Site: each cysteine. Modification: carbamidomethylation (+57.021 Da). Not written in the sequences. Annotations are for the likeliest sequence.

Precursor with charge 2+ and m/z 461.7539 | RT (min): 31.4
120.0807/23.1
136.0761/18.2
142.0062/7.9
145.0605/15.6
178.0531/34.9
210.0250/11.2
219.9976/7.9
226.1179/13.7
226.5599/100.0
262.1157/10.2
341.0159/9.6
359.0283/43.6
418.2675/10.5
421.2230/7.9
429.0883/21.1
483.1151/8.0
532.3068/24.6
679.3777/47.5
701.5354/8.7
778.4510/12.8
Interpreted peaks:
418.27	y4
532.31	y5 +N
679.38	y6 +F
778.45	y7 +V
145.06	b2 +GS
226.12	b3-H2O
120.08	immonium F
Peptide matches:
* GSVFNATVK [secure]
PTMs: none; Precursor error: +1.4 ppm; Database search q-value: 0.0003; Source protein: pullulanase (SAMN02745226_01918, A0A1M7TEW2); Species: Fervidobacterium gondwanense; Precursor neutral mass: 921.493 Da

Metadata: Sample species: Fervidobacterium gondwanense DSM 13020. Sample details: strain: DSM 13020; genome: CP126501. Digestion was done with trypsin. Which instrument? Orbitrap Exploris 480.